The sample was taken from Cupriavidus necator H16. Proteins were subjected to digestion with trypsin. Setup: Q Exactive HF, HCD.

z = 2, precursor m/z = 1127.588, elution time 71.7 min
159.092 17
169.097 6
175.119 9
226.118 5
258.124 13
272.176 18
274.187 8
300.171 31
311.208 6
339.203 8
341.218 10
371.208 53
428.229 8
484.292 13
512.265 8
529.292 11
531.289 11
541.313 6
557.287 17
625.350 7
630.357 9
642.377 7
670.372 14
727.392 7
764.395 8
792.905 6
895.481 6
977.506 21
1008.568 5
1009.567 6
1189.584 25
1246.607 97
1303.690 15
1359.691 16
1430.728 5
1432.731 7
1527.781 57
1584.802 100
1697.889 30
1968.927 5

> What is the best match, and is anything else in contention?
WLAWLGPAIGPDAFEVGAEVR - secure, 99%

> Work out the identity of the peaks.
immonium W	159.092
int. PA	169.097
y1	175.119
int. GPA	226.118
int. AW	258.124
a2	272.176
y2	274.187
b2	300.171
int. LGPA	339.203
b3	371.208
int. AWLG	428.229
int. LAWL	484.292
a4	529.292
y5	531.289
b4	557.287
y6	630.357
a5	642.377
b5	670.372
b6	727.392
y15++	764.395
y16++	792.905
b8	895.481
y9	977.506
b9	1008.568
b9 iso1	1009.567
y11	1189.584
y12	1246.607
y13	1359.691
y14	1430.728
y15	1527.781
y16	1584.802
y17	1697.889

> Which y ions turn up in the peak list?
y1, y2, y5, y6, y9, y11, y12, y13, y14, y15, y16 and y17.